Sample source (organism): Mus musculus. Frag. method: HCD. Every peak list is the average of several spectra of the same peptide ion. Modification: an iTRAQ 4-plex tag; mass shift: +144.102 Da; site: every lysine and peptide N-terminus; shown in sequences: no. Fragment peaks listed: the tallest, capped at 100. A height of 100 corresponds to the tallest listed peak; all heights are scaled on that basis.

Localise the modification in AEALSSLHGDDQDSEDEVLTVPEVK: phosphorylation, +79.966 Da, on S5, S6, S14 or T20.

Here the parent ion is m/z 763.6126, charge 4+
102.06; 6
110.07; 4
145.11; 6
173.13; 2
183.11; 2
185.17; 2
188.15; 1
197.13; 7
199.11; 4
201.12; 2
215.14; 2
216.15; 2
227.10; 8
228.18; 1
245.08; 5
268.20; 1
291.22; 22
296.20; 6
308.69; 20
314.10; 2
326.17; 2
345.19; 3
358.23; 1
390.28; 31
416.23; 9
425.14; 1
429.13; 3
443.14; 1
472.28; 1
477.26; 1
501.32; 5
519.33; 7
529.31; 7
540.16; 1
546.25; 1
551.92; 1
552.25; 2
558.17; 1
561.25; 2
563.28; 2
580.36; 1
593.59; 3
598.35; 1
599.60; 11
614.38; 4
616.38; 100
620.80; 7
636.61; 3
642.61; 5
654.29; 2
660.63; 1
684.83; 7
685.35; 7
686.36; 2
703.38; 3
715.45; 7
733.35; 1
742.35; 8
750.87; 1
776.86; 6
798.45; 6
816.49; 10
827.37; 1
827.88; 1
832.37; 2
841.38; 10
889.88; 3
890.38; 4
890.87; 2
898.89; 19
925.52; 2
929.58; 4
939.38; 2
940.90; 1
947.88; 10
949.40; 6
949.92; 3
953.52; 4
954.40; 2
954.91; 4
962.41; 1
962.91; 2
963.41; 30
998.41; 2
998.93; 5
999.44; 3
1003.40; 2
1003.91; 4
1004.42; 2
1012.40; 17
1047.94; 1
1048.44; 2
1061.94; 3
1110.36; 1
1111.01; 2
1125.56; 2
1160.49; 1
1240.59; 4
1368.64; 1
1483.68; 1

S14 fits y_6 at 816.49, b_16^2 at 947.88 and b_17^2 at 1012.40; the alternative, T20, fails to. The modification must be on S14, not on S6, to fit b_11^2 at 620.80, b_12^2 at 684.83 and b_13^2 at 742.35. S14 fits b_11^2 at 620.80, b_12^2 at 684.83 and b_13^2 at 742.35; the alternative, S5, fails to. The modification is placed on S14, which gives AEALSSLHGDDQDS[Phospho]EDEVLTVPEVK.

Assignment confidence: 99%
Peaks accounted for: 616.38 -> y_4 | 390.28 -> y_2 | 963.41 -> b_17-H3PO4^2 | 291.22 -> y_1 | 308.69 -> y_4^2 | 898.89 -> b_16-H3PO4^2 | 1012.40 -> b_17^2 | 816.49 -> y_6 | 841.38 -> b_15-H3PO4^2 | 947.88 -> b_16^2 | 416.23 -> b_3 | 227.10 -> int(PE) | 742.35 -> b_13^2 | 715.45 -> y_5 | 197.13 -> int(VP) | 519.33 -> y_3 | 684.83 -> b_12^2 | 529.31 -> b_4 | 620.80 -> b_11^2 | 798.45 -> b_7-H2O | 102.06 -> immonium E | 776.86 -> b_14-H3PO4^2 | 145.11 -> tag ion | 245.08 -> int(ED) | 501.32 -> y_3-H2O | 929.58 -> y_7 | 953.52 -> b_8 | 110.07 -> immonium H | 1240.59 -> b_11 | 199.11 -> int(PE-CO) | 1003.91 -> b_17-H2O^2 13C | 345.19 -> b_2 | 1061.94 -> b_18^2 | 703.38 -> b_6 | 1003.40 -> b_17-H2O^2 | 216.15 -> b_1 | 215.14 -> int(LT) | 326.17 -> int(VPE) | 563.28 -> b_10^2 | 1125.56 -> b_10 | 173.13 -> int(LS-CO) | 1004.42 -> b_17-H2O^2 13C2 | 183.11 -> int(LS-H2O) | 201.12 -> int(LS) | 925.52 -> a_8 | 1160.49 -> b_20-NH3^2 | 477.26 -> b_8^2 | 425.14 -> int(HGDD) | 1483.68 -> b_13 | 1368.64 -> b_12 | 188.15 -> a_1 | 358.23 -> y_5^2